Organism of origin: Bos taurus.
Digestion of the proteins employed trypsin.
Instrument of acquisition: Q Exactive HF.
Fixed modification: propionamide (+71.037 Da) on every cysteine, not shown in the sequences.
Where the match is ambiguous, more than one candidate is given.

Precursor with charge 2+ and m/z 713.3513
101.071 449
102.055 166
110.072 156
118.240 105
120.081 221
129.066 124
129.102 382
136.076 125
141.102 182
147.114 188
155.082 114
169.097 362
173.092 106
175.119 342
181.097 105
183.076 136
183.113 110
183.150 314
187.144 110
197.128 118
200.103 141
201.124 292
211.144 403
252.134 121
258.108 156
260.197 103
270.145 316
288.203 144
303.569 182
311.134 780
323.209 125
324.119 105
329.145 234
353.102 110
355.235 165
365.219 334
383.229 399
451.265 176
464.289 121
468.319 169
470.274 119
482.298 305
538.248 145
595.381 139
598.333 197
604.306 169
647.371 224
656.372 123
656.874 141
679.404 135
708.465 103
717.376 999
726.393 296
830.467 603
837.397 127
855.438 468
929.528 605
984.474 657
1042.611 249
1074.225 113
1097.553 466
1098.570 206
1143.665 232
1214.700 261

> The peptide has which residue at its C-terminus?
The residue is arginine (R).

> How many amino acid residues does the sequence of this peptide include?
The peptide is 11 residues long.

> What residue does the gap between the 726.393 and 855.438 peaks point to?
The observed gap, 129.045, agrees with the residue mass of glutamate (E), 129.043.

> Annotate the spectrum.
101.071  imm(Q)
102.055  a1
120.081  imm(F)
136.076  imm(Y)
173.092  a2
175.119  y1
183.076  b2-H2O
288.203  y2
311.134  b3-H2O
329.145  b3
451.265  y3
598.333  y4
604.306  y9-H2O++
726.393  y5
855.438  y6
984.474  y7
1097.553  y8

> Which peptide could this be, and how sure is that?
EAQLEEQFYLR
Confidence: 99%
Apparently also in the isolation window: IPATIVLPEGTSVK (2+), giving y1 147.114, b2 211.144, b4 383.229, b6 595.381, b7 708.465, y7 717.376, y8 830.467, y9 929.528, y10 1042.611, y11 1143.665, y12 1214.700